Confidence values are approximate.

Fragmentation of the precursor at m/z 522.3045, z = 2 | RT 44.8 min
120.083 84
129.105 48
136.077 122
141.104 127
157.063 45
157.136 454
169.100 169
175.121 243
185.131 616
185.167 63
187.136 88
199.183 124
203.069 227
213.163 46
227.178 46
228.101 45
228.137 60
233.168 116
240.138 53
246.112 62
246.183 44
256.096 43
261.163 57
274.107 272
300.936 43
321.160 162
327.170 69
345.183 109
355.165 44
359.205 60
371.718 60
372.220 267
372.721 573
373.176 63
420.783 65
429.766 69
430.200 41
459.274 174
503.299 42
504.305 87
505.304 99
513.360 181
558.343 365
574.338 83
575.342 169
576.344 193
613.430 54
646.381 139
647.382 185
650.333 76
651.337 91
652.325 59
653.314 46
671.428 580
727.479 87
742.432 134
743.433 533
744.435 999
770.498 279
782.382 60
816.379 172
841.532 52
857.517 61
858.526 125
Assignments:
y1 +R: 175.121
y4 +NIG: 459.274
y5 +V: 558.343
y6 +L: 671.428
y7 +V: 770.498
y8 +A: 841.532
b2 +SN[+0.9840]: 203.069
b3 +A: 274.107
b4 +V: 373.176
b3-H2O: 256.096
b4-H2O: 355.165
a3: 246.112
a4: 345.183
Call: SN[+0.9840]AVLVNIGR (confidence 98%)
Chemical formula: C44H78N14O15; Calculated monoisotopic mass: 1042.5771 Da; Precursor error: +16.6 ppm; Explained intensity: 25%; Order not shown by the fragments: S1-N2, N7-G9

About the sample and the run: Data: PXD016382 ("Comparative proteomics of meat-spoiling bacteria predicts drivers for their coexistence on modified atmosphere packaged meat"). Conditions of this sample: material: bacterial cells; medium: meat simulation medium; time: exponential growth phase. The protein sample was treated with trypsin for digestion. The mass spectrometer used was Q Exactive HF-X, with HCD as the fragmentation method.